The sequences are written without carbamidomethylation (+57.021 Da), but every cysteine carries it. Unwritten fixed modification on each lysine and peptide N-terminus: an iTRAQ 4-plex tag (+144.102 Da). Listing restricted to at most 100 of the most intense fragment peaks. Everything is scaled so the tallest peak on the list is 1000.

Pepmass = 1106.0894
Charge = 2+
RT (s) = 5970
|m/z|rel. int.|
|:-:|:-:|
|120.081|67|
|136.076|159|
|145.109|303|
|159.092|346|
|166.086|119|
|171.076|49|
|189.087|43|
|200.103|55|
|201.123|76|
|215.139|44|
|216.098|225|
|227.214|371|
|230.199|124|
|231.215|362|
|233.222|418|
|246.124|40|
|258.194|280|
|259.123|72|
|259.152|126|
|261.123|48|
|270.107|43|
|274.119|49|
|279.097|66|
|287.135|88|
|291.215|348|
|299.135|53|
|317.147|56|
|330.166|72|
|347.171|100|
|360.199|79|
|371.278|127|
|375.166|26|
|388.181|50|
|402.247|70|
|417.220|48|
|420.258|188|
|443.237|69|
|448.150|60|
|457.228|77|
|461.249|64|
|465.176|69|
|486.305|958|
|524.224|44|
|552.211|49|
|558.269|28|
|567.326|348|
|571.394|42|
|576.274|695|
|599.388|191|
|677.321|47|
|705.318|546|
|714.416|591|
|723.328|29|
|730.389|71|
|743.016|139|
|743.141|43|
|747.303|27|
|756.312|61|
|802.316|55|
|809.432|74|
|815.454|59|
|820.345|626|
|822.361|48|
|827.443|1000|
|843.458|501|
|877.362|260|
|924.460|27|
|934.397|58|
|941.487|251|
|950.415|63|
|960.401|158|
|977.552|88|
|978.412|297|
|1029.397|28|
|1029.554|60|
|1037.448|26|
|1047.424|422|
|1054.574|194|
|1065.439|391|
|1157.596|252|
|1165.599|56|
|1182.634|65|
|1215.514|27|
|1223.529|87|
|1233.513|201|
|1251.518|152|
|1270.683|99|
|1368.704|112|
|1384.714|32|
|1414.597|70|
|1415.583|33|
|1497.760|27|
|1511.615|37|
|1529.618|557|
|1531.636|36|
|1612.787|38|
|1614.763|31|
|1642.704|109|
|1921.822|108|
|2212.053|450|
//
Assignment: LIDIDEWQINPYFEK (prob. 90%)
Formula: C99[13C]6H155N21[15N]2O29
Precursor error: +6.3 ppm
Bonds covered: 14 of 14
Precursor neutral mass: 2210.164 Da
Fragment ions: 291.215 (y1+); 420.258 (y2+); 567.326 (y3+); 730.389 (y4+); 827.443 (y5+); 941.487 (y6+); 1054.574 (y7+); 1182.634 (y8+); 1368.704 (y9+); 1497.760 (y10+); 1612.787 (y11+); 258.194 (b1+); 371.278 (b2+); 486.305 (b3+); 599.388 (b4+); 714.416 (b5+); 843.458 (b6+); 1157.596 (b8+); 1270.683 (b9+); 1384.714 (b10+); 402.247 (y2-H2O+); 809.432 (y5-H2O+); 924.460 (y6-NH3+); 1165.599 (y8-NH3+); 230.199 (a1+); 571.394 (a4+); 261.123 (internal PY); 375.166 (internal NPY); 457.228 (internal IDID); 120.081 (imm(F)); 136.076 (imm(Y)); 159.092 (imm(W)); 145.109 (intact tag)

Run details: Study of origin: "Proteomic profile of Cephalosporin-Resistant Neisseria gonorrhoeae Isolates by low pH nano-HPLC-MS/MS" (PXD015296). Sample origin: Neisseria gonorrhoeae. The sample: material: cells; medium: GC agar; time: 20 h growth; extract: whole-cell lysate, tryptic peptides; itraq channels: reference strain ATCC 49226 (114) and three cephalosporin-resistant clinical isolates (115, 116, 117). Proteins were cut into peptides with trypsin. Note that the instrument was Q Exactive.